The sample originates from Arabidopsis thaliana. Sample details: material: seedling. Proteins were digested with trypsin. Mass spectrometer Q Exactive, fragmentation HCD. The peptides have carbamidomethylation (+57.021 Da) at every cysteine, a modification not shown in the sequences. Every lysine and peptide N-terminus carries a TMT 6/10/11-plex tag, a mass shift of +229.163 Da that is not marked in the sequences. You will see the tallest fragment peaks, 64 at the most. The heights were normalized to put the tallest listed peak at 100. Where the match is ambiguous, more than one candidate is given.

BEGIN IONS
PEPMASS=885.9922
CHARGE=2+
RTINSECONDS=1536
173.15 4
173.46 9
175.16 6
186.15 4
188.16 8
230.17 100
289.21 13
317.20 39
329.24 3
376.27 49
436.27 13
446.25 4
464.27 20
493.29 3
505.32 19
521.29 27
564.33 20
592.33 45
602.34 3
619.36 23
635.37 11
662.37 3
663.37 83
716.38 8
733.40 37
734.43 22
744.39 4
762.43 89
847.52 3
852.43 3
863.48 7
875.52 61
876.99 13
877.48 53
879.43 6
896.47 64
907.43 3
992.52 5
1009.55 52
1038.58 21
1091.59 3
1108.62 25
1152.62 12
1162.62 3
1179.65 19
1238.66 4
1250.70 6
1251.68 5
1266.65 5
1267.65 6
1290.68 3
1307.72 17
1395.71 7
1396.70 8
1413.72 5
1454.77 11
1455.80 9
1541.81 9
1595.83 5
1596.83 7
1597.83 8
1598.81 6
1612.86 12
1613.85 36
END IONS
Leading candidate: SFGAAVIYNNEK
Estimated probability: 99%
Modified residues: only the fixed ones; Chemical formula: C75[13C]8H129N17[15N]2O23; Theoretical neutral mass: 1769.9718 Da; Error: -1.1 ppm; Bonds covered: 11 of 11; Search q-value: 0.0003; Order not fixed by the main ion series: none
Marked peaks: 230.17: cleaved tag, 762.43: b6+, 663.37: b5+, 896.47: y5+, 875.52: b7+, 877.48: precursor-NH3++, 1009.55: y6+, 376.27: y1+, 592.33: b4+, 317.20: b1+, 733.40: y4+, 521.29: b3+, 1108.62: y7+, 619.36: y3+, 1038.58: b8+, 564.33: a4+, 464.27: b2+, 1179.65: y8+, 505.32: y2+, 1307.72: y10+, 436.27: a2+, 289.21: a1+, 876.99: precursor-H2O++, 1152.62: b9+, 1454.77: y11+, 635.37: a5+, 716.38: y4-NH3+, 1395.71: b11+, 1250.70: y9+, 879.43: y5-NH3+, 992.52: y6-NH3+, 1290.68: y10-NH3+, 602.34: y3-NH3+, 1091.59: y7-NH3+, 493.29: a3+, 1162.62: y8-NH3+